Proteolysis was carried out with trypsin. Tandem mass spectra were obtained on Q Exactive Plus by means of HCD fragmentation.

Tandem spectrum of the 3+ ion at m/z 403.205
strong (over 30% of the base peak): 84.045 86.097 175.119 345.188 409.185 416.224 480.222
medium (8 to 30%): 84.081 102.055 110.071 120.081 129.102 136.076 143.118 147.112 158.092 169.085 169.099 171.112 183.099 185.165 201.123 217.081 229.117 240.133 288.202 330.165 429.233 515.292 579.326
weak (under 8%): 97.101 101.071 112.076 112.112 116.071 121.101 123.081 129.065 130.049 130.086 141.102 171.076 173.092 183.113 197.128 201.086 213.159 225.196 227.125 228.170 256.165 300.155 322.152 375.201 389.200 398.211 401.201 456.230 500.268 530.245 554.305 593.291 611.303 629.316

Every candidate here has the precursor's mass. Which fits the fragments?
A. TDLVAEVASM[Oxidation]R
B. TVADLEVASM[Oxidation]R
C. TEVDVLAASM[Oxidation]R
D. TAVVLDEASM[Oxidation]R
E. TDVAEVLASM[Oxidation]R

A fits best. Matched b and y ion counts: 9 for A, 7 for B, 5 for C, 5 for D and 5 for E.

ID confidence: very strong
Ion assignments: 175.119 [y1] | 322.152 [y2] | 409.185 [y3] | 480.222 [y4] | 217.081 [b2] | 330.165 [b3] | 429.233 [b4] | 500.268 [b5] | 629.316 [b6] | 158.092 [y1-NH3] | 345.188 [y3-CH4SO] | 416.224 [y4-CH4SO] | 515.292 [y5-CH4SO] | 611.303 [b6-H2O] | 300.155 [int VAE] | 84.045 [immonium E-H2O] | 86.097 [immonium L/I] | 102.055 [immonium E]